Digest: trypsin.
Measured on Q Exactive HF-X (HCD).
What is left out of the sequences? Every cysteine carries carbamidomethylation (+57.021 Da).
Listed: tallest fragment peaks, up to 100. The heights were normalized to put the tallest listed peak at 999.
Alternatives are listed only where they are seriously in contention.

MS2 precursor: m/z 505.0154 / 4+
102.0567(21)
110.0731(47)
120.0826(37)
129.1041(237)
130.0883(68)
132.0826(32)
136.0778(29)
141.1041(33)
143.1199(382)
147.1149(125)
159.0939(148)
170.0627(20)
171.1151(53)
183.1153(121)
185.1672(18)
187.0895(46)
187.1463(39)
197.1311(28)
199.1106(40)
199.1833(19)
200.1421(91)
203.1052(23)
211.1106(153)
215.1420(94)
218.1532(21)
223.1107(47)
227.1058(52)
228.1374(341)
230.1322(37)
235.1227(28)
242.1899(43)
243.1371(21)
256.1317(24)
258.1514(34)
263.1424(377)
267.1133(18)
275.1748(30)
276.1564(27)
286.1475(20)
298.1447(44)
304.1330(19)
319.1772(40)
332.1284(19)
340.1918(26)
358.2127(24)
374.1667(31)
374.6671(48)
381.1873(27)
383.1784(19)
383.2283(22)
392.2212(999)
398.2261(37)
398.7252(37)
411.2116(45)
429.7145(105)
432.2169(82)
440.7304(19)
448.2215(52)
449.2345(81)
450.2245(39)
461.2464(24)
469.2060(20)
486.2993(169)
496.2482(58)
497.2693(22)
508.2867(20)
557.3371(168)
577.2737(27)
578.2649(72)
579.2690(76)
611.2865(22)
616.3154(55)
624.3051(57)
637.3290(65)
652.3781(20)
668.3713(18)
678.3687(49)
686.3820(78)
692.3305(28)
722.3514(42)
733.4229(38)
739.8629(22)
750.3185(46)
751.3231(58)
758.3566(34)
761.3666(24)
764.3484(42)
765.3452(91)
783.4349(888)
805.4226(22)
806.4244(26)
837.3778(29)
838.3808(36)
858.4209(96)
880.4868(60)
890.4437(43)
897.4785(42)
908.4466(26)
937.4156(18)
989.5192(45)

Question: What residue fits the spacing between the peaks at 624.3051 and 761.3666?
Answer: The residue mass of histidine (H) is 137.0589, which matches the gap of 137.0615.

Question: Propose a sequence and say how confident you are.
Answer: GIGPTIHESPAVPHYGEAGK, confident

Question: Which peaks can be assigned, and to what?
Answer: 102.06: immonium E, 110.07: immonium H, 129.10: y1-H2O, 130.09: y1-NH3, 136.08: immonium Y, 143.12: a2, 147.11: y1, 171.12: b2, 200.14: a3, 228.14: b3, 256.13: internal-GPT, 258.15: y3-NH3, 275.17: y3, 381.19: y7^2+, 429.71: y8^2+, 461.25: y5, 616.32: y18^3+, 624.31: y6, 739.86: y14^2+, 761.37: y7, 805.42: b8, 858.42: y8, 989.52: b10

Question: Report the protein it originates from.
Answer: Methionine aminopeptidase (map, A0AAW8R774, Carnobacterium divergens), residues 169 to 188 (shared; other genes: 1).

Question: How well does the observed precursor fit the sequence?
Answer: Computed m/z 505.0089, giving +12.9 ppm error.

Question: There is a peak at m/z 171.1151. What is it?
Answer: Ion b2 is the peak at m/z 171.1151: the first 2 residues (GI), charge 1+.